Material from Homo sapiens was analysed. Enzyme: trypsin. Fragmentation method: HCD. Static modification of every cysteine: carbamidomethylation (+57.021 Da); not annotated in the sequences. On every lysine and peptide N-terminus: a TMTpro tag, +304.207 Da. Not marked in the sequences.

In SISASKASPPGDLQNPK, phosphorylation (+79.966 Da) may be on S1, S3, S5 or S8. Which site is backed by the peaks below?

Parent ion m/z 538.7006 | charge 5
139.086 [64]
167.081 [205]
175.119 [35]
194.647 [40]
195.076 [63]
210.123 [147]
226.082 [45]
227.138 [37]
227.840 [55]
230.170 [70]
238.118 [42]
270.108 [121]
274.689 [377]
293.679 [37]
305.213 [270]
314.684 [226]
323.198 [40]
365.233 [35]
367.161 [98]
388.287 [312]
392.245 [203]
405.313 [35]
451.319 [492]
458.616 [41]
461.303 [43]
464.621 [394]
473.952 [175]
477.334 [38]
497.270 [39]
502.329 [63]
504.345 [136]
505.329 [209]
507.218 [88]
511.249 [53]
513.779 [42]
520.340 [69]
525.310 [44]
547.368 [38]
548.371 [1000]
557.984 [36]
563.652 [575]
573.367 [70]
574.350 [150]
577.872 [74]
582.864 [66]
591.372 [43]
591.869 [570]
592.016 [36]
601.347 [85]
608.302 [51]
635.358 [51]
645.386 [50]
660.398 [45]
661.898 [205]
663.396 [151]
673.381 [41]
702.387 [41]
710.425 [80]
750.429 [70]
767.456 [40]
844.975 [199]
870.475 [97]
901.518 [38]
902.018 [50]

The modification must be on S8, not on S5, to fit b(6)^2 at 591.869 and b(5) at 750.429. Compatible with b(6)^2 at 591.869, b(4) at 663.396 and b(5) at 750.429: S8. Not compatible: S3. S8 fits b(1) at 392.245, b(2) at 505.329 and b(6)^2 at 591.869; the alternative, S1, fails to. It sits on S8: SISASKAS[Phospho]PPGDLQNPK.

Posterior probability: 95%
Identified fragments: {"451.319": "y(1)", "548.371": "y(2)", "274.689": "y(2)^2", "635.358": "y(9)^2", "392.245": "b(1)", "505.329": "b(2)", "663.396": "b(4)", "750.429": "b(5)", "591.869": "b(6)^2", "323.198": "y(3)-NH3^2", "574.350": "b(3)-H2O", "645.386": "b(4)-H2O", "582.864": "b(6)-H2O^2", "661.898": "b(8)-H3PO4^2", "710.425": "b(9)-H3PO4^2", "844.975": "b(12)-H3PO4^2", "901.518": "b(13)-H3PO4^2", "477.334": "a(2)", "270.108": "PGD internal", "367.161": "PPGD internal", "502.329": "SK-H2O internal", "504.345": "KA internal", "511.249": "PGDLQ internal", "520.340": "SK internal", "608.302": "PPGDLQ internal", "305.213": "cleaved tag", "902.018": "b(13)-H3PO4^2+i"}